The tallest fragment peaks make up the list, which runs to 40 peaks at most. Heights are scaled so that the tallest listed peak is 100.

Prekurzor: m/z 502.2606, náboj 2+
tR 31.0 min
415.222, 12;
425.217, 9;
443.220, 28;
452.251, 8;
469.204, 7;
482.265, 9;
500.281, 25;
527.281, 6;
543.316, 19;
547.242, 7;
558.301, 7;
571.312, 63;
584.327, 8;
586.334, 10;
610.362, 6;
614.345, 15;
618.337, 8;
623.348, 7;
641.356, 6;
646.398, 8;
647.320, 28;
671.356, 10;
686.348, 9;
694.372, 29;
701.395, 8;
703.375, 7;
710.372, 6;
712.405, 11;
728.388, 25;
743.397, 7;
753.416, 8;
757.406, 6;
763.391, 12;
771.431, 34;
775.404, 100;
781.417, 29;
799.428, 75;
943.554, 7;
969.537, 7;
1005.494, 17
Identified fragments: 775.40: y8 | 799.43: b9 | 771.43: a9 | 781.42: b9-H2O | 647.32: y7 | 728.39: b8 | 614.35: b6 | 671.36: b7 | 757.41: y8-H2O | 710.37: b8-H2O
Sequence: DIKSGLGGAW
How sure: 99%
Alternatives: none
Modified residues: none
Elemental formula: C45H70N12O14
Mass error: -6.8 ppm
Measured neutral mass: 1002.507 Da
Stretches of unproven order: D1-I2, S4-L6

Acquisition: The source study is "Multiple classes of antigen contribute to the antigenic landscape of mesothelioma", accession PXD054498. The sample was obtained from Homo sapiens. Conditions of this sample: material: pleural effusion cells; clinical group: epithelioid malignant pleural mesothelioma; extract: HLA class I peptides (W6/32 immunoprecipitation). Which protease was used? None; the peptides were measured undigested. Spectrometer: Bruker Daltonics timsTOF series.